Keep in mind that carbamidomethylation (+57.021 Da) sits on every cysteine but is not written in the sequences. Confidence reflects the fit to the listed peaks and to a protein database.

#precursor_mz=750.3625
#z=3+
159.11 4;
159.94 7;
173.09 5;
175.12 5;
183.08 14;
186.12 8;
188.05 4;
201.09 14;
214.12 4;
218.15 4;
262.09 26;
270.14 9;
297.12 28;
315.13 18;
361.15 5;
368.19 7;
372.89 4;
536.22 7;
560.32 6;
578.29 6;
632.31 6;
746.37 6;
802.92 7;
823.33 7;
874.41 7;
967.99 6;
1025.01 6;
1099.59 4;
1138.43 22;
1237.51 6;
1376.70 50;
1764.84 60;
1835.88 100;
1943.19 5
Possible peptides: {"EANVACLDLGFQQGADTQRR": "99%"}
Mods: only the fixed ones | Calculated monoisotopic mass: 2248.0655 Da | Intensity explained: 74% | Cleavages seen: 10 of 19 | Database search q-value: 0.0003 | Protein match: Complement factor I (CFI, P05156) | Protein positions: 149-168 | Order taken from the database: E1-A2, G10-D16, T17-R19
Explained peaks:
y16	1835.88
y15	1764.84
y12	1376.70
b3-18	297.12
b3	315.13
b2-18	183.08
b2	201.09
internal NV-28	186.12
y14^2	802.92
y15-17^2	874.41
y13^2	746.37
y17^2	967.99
y4	560.32
y11^2	632.31
y18^2	1025.01
y1	175.12
a2	173.09
internal NV	214.12

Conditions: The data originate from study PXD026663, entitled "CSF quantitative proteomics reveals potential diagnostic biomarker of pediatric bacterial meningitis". Derived from Homo sapiens. Sample details: material: cerebrospinal fluid. Digestion enzyme: trypsin. MS instrument: Q Exactive. Peaks come from MaxQuant's processed lists, in which most multiply charged fragments are given as 1+.